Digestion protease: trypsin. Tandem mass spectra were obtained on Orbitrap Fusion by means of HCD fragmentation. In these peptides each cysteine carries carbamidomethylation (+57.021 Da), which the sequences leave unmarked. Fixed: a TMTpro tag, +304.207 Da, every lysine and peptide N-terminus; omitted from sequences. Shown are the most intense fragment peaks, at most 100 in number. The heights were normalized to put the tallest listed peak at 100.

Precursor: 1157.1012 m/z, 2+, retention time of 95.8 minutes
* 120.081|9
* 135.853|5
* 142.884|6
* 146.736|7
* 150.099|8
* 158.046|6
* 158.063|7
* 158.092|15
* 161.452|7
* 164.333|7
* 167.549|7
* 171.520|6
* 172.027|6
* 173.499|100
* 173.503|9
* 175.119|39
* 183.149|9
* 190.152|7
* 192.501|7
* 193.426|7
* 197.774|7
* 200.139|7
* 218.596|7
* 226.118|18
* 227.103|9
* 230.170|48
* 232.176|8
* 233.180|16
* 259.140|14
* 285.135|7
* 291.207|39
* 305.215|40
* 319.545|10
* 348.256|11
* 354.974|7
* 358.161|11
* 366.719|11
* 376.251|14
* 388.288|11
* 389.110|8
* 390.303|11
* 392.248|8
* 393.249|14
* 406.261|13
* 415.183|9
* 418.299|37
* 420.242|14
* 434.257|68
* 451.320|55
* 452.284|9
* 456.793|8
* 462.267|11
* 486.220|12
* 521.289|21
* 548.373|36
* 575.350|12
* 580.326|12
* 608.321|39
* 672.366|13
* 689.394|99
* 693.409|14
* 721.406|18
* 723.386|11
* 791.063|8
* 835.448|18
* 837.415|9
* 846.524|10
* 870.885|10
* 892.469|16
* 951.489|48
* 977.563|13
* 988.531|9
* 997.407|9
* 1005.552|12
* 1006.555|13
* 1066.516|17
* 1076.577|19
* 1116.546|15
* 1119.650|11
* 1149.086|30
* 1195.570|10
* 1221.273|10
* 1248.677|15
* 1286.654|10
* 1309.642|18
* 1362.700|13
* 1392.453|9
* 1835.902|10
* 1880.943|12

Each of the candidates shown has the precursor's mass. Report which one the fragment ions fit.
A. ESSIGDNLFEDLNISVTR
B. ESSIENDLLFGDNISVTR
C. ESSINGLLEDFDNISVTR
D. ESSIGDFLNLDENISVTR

Choose C, ESSINGLLEDFDNISVTR. b and y ions matched in the spectrum: 8 for A, 8 for B, 15 for C and 8 for D.

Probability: 0.99
Matched peaks:
ion	m/z
y6	689.394
b1	434.257
y8	951.489
intact tag	305.215
b3	608.321
y1	175.119
b2	521.289
b5	835.448
b4	721.406
y9	1066.516
b6	892.469
y1-NH3	158.092
a4	693.409
y2-NH3	259.140
a1	406.261
y6-NH3	672.366
b10	1362.700
a7	977.563
b7 iso1	1006.555
a3	580.326
b7	1005.552
y5	575.350
internal-LED	358.161
y4	462.267
y10	1195.570
immonium F	120.081
b7-NH3	988.531